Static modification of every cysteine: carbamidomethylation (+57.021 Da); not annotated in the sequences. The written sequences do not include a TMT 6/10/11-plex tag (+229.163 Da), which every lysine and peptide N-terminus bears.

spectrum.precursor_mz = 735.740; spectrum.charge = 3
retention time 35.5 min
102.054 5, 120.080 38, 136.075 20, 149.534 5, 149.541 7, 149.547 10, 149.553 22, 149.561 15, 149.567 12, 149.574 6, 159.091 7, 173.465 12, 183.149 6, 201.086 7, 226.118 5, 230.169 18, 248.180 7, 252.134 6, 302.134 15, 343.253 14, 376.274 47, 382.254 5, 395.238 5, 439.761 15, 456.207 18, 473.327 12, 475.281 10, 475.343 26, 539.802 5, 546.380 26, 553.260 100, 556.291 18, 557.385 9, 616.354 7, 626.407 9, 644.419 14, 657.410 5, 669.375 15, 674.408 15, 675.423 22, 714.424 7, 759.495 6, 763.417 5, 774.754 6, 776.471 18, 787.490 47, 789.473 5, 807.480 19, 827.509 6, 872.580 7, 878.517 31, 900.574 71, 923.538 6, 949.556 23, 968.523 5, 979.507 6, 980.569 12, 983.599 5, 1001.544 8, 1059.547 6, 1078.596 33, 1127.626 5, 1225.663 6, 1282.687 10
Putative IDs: {"LADATTDAAYGVLAAIQVGR": 0.90}
PTMs: only the fixed ones; Elemental formula: C94[13C]4H162N25[15N]O31; Explained intensity: 8%; Bonds covered: 5 of 19; Protein match: glutaryl-CoA dehydrogenase (ETF) (CTHT_0016680, G0S2B8); Protein positions: 329-348; Protein's organism: Chaetomium thermophilum
Assigned peaks:
imm(Y) 136.075
tag ion 230.169
b1 343.253
y7 714.424
y8 827.509
y10 983.599
b9 1059.547

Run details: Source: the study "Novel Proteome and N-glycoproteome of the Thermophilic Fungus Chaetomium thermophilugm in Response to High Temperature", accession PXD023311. The sample was taken from Thermochaetoides thermophila. Proteins were subjected to digestion with trypsin. These are HCD spectra acquired on Q Exactive Plus.